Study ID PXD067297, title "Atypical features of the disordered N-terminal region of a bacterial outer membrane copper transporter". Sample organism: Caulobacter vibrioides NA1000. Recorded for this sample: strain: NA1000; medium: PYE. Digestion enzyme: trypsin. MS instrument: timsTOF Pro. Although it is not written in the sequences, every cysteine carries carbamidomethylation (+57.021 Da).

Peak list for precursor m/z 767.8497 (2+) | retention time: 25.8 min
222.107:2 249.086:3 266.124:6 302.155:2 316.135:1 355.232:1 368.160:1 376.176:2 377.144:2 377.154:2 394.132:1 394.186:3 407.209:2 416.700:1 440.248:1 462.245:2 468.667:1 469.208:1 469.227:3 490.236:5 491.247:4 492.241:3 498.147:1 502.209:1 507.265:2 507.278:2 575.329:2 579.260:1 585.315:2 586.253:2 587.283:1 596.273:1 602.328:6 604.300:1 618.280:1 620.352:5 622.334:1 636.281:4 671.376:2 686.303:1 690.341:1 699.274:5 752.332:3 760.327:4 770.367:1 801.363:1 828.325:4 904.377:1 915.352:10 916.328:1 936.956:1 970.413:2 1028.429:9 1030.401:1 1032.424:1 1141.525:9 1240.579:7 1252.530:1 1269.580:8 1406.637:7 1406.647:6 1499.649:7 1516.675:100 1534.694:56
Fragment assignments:
469.227 → y(3)
699.274 → y(5)
828.325 → y(6)
915.352 → y(7)
1028.429 → y(8)
1141.525 → y(9)
1269.580 → y(10)
1406.637 → y(11)
266.124 → b(2)
394.186 → b(3)
507.265 → b(4)
620.352 → b(5)
1252.530 → y(10)-NH3
376.176 → b(3)-H2O
377.154 → b(3)-NH3
490.236 → b(4)-NH3
1534.694 → prec
355.232 → int. QLL
Leading candidate: QHQLLSEDDYMR
How sure: 99%
Molecular formula: C64H99N19O23S | Monoisotopic mass: 1533.6882 Da | Matched intensity: 41% | Source protein: DNA-directed RNA polymerase subunit beta' (rpoC, Q9AAU1) | Location: 157-168 | Species: Caulobacter vibrioides | Order taken from the database: Y10-R12